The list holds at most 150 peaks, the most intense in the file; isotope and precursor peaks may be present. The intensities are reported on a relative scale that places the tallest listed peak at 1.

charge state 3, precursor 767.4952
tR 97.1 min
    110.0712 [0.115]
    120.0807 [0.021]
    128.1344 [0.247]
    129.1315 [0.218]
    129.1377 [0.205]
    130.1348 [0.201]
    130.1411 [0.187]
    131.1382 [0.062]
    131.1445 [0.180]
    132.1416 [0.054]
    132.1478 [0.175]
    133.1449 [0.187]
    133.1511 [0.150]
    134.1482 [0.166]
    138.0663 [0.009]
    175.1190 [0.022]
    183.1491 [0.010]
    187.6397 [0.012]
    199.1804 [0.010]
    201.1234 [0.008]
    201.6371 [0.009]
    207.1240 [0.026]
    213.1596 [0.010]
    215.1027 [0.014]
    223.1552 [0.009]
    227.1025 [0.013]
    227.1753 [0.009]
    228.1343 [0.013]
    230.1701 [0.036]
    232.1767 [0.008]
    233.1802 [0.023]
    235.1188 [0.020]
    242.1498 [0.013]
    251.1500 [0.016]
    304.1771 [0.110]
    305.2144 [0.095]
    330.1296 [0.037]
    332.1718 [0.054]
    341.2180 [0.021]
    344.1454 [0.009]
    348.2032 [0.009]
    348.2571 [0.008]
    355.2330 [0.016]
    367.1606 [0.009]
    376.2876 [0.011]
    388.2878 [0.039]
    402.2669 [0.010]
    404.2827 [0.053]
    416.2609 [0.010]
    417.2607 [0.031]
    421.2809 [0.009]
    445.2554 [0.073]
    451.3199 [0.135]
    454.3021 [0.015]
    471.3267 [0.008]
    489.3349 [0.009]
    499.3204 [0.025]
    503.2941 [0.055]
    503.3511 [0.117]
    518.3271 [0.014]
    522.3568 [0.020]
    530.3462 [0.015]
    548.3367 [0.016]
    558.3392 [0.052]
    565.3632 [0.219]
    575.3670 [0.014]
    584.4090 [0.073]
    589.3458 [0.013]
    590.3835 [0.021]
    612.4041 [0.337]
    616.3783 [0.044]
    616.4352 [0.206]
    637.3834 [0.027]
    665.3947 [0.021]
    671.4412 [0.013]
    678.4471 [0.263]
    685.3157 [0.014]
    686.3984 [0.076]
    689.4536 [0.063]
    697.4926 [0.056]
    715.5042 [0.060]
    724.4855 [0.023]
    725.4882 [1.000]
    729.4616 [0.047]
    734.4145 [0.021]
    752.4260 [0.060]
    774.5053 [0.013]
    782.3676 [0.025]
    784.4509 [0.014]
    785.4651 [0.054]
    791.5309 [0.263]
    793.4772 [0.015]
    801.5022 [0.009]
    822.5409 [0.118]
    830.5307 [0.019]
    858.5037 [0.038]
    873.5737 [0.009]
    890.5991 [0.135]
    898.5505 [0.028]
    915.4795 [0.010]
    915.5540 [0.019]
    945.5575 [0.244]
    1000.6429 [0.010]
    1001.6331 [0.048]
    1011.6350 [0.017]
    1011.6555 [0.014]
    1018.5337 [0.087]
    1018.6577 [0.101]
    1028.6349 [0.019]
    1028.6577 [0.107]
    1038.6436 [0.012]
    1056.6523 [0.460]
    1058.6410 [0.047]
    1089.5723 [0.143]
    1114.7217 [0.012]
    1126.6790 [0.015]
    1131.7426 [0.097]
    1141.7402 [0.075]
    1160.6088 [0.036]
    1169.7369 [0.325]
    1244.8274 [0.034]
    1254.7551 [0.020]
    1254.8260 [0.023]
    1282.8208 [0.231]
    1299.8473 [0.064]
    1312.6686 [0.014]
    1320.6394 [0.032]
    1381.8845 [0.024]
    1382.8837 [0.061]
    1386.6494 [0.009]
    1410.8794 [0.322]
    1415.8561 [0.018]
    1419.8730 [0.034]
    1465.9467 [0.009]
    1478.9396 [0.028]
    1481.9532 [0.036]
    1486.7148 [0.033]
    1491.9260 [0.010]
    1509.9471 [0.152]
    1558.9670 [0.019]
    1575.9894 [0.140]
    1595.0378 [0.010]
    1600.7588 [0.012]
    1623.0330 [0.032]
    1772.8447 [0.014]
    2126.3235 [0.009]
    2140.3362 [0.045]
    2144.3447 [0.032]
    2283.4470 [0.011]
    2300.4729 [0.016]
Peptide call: (+304.21)-PPILPPHLLQVILNK(+304.21)
Reliability: 99%
Other possibilities: n/a
Intensity explained: 75%
Precursor neutral mass: 2299.464 Da
Peaks accounted for: 110.07 is imm. H; 128.13 is tag reporter; 129.13 is tag reporter; 129.14 is tag reporter; 130.13 is tag reporter; 130.14 is tag reporter; 131.14 is tag reporter; 131.14 is tag reporter; 132.14 is tag reporter; 132.15 is tag reporter; 133.14 is tag reporter; 133.15 is tag reporter; 134.15 is tag reporter; 199.18 is IL-CO internal; 207.12 is PH-CO internal; 213.16 is VI internal; 223.16 is HL-CO internal; 227.18 is IL internal; 228.13 is QV internal; 235.12 is PH internal; 242.15 is LQ internal; 251.15 is HL internal; 305.21 is tag ion; 332.17 is PPH internal; 341.22 is LQV internal; 348.20 is PHL internal; 355.23 is LLQ internal; 402.27 is b1; 421.28 is PILP internal; 445.26 is LPPH internal; 451.32 is y1; 454.30 is LLQV internal; 471.33 is a2; 499.32 is b2; 548.34 is y2-NH3; 558.34 is PPHLL internal; 565.36 is y2; 584.41 is a3; 589.35 is PHLLQ internal; 612.40 is b3; 678.45 is y3; 686.40 is PPHLLQ internal; 697.49 is a4; 725.49 is b4; 774.51 is y4-NH3; 791.53 is y4; 822.54 is b5; 873.57 is y5-NH3; 890.60 is y5; 1001.63 is y6-NH3; 1018.66 is y6; 1028.66 is a7; 1038.64 is b7-H2O; 1056.65 is b7; 1114.72 is y7-NH3; 1131.74 is y7; 1141.74 is a8; 1169.74 is b8; 1244.83 is y8; 1254.83 is a9; 1282.82 is b9; 1381.88 is y9; 1382.88 is a10; 1410.88 is b10; 1478.94 is y10; 1481.95 is a11; 1491.93 is b11-H2O; 1509.95 is b11; 1558.97 is y11-NH3; 1575.99 is y11; 1595.04 is a12; 1623.03 is b12; 2300.47 is prec

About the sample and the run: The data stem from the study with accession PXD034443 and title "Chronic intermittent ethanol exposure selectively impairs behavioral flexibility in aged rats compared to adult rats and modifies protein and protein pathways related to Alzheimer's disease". The sample was taken from Rattus norvegicus. The sample: material: hippocampus; time: aged (70 weeks old at start); tmt mix: ethanol gavage and water gavage rats; fraction: 10. Proteolysis was carried out with trypsin. MS instrument: Q Exactive HF.